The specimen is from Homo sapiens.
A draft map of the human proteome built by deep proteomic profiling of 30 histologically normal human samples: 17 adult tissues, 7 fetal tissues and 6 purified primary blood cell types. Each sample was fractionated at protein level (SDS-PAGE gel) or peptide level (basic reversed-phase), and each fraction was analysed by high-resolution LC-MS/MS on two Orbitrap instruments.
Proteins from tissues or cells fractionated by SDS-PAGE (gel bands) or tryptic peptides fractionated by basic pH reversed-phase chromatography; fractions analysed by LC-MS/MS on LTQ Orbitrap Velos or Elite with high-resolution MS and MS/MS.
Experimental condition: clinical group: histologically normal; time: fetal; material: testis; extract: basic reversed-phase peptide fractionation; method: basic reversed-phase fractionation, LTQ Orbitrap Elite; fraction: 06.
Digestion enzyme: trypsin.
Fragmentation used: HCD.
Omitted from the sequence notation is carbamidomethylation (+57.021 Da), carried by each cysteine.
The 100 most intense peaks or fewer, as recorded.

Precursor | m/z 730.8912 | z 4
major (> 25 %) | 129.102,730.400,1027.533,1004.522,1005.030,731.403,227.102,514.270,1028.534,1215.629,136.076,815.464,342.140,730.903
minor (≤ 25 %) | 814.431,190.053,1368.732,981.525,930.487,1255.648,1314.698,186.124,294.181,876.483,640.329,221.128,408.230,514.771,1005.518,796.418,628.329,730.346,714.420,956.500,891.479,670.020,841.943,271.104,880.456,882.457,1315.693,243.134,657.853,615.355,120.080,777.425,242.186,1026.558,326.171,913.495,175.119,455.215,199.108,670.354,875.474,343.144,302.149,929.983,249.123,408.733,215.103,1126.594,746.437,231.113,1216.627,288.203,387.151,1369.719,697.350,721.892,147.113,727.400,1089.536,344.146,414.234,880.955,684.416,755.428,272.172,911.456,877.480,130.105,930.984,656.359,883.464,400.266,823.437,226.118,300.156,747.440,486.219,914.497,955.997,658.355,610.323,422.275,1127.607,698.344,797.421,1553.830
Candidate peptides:
- IKGDVDVSVPEVEGKLEVPDMNIRGPK, 99%
Calculated mass: 2919.5376 Da; Precursor mass error: -0.6 ppm; Explained intensity: 48%; Bonds covered: 18 of 26; Taxon: Homo sapiens
Assigned peaks: y(1) 147.113, y(6) 684.416, y(7) 815.464, y(7)++ 408.230, y(8) 930.487, y(9) 1027.533, y(9)++ 514.270, y(10) 1126.594, y(11) 1255.648, y(12) 1368.732, y(14) 1553.830, y(14)++ 777.425, y(15)++ 841.943, y(16)++ 891.479, y(17)++ 955.997, y(18)++ 1004.522, y(18)+++ 670.020, b(2) 242.186, b(4) 414.234, b(6) 628.329, b(7) 727.400, b(8) 814.431, b(9) 913.495, y(1)-H2O 129.102, b(4)-NH3++ 199.108, b(6)-H2O 610.323, b(8)-H2O 796.418, int VPE 326.171, int GDVD 387.151, int PEVE 455.215, int PEVEGK 640.329, y(1)-H2O M+1 130.105, y(7)++ M+1 408.733, y(9)++ M+1 514.771, y(18)+++ M+1 670.354, b(8)-H2O M+1 797.421, b(9) M+1 914.497, y(17)++ M+1 956.500, y(18)++ M+1 1005.030, y(9) M+1 1028.534, y(10) M+1 1127.607